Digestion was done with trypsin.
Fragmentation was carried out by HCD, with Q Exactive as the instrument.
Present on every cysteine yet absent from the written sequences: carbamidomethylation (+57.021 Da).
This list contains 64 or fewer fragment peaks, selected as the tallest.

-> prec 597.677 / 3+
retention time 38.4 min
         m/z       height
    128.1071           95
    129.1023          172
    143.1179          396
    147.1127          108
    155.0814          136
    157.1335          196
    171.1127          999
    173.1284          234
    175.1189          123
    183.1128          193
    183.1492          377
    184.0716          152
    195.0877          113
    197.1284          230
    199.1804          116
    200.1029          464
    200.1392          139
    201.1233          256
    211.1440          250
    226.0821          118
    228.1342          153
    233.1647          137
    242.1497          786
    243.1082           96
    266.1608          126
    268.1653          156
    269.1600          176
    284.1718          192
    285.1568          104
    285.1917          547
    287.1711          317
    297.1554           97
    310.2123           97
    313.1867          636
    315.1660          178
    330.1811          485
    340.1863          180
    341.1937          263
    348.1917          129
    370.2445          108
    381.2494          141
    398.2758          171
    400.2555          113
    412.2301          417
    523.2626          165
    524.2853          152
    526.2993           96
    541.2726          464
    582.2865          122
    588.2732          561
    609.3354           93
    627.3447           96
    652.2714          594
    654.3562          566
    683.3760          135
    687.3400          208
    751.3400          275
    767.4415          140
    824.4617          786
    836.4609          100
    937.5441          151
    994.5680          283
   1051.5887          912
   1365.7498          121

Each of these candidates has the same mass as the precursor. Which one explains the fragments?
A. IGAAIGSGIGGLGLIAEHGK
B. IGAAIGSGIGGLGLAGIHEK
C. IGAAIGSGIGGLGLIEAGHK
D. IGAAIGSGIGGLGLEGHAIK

It is C, IGAAIGSGIGGLGLIEAGHK. How many b and y ions does each candidate match? 16 for A, 14 for B, 18 for C and 14 for D.

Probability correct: 99%
Labelled peaks: 129.1023 = y1-18 | 143.1179 = a2 | 147.1127 = y1 | 171.1127 = b2 | 195.0877 = int. GH | 200.1029 = int. GAA | 228.1342 = int. GIG | 242.1497 = b3 | 266.1608 = y2-18 | 284.1718 = y2 | 285.1568 = int. GIGG | 285.1917 = a4 | 313.1867 = b4 | 315.1660 = int. IGSG | 341.1937 = y3 | 412.2301 = y4 | 523.2626 = y5-18 | 526.2993 = y11^2+ | 541.2726 = y5 | 609.3354 = b8-18 | 627.3447 = b8 | 654.3562 = y6 | 683.3760 = y15^2+ | 767.4415 = y7 | 824.4617 = y8 | 836.4609 = b11-18 | 937.5441 = y9 | 994.5680 = y10 | 1051.5887 = y11 | 1365.7498 = y15